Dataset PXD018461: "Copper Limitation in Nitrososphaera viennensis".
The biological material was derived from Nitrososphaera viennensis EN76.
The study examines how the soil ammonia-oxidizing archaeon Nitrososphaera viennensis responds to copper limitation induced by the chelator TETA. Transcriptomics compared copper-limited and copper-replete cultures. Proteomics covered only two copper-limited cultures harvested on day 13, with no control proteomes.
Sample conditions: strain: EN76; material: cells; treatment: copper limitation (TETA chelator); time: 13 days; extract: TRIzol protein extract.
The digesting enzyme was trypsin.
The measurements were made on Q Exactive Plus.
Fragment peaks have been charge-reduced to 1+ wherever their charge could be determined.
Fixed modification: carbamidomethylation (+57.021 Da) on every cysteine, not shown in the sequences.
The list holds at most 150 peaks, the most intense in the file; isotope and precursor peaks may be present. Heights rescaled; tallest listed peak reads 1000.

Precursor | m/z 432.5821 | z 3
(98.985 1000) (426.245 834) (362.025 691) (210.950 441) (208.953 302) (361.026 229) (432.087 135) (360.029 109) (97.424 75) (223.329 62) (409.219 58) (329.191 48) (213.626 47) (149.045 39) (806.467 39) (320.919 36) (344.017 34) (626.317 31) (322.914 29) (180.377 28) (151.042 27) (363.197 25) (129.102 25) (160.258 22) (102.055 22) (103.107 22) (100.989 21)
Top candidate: GGSVTLEIIPGPR
Confidence: 60%
Not ruled out: anything else, probability 40%
Ions assigned:
imm. E	102.06
y4^2	213.63
y3	329.19
y4-17	409.22
y4	426.25
b7-18	626.32